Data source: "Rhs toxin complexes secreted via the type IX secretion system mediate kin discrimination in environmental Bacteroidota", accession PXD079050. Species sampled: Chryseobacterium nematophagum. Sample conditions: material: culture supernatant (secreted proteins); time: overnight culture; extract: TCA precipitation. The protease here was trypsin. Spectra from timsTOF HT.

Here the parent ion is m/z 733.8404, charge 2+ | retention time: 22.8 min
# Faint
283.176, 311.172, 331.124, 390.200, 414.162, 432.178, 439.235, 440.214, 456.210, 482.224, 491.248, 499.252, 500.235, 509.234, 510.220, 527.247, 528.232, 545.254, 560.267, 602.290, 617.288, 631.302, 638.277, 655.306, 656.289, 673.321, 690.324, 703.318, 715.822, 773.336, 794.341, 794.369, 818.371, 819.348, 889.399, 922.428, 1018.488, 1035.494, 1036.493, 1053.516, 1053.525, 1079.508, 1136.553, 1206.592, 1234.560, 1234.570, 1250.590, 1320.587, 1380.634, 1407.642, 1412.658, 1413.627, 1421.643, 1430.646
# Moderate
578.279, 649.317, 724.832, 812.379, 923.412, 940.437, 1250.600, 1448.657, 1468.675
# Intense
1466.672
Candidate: SENT[-18.0106]LQYASTNEK, 90%
Modifications: dehydration on T4 | Intensity explained: 73% | Protein: DUF4377 domain-containing protein (D1632_09285, A0A3M7LDV6) | Taxon: Chryseobacterium nematophagum | Measured neutral mass: 1465.666 Da | Residues whose order the peaks leave open: N11-E12
Ion assignments:
- 390.200: y3
- 491.248: y4
- 578.279: y5
- 649.317: y6
- 812.379: y7
- 940.437: y8
- 1053.525: y9
- 1136.553: y10
- 1250.600: y11
- 690.324: y12^2+
- 331.124: b3
- 414.162: b4
- 527.247: b5
- 655.306: b6
- 818.371: b7
- 889.399: b8
- 1320.587: b12
- 560.267: y5-18
- 631.302: y6-18
- 794.369: y7-18
- 922.428: y8-18
- 923.412: y8-17
- 1036.493: y9-17
- 617.288: y11-17^2+
- 509.234: b5-18
- 510.220: b5-17
- 638.277: b6-17
- 499.252: a5
- 724.832: parent-18^2+
- 1466.672: parent
- 311.172: int. NT[-18.0106]L
- 440.214: int. ENT[-18.0106]L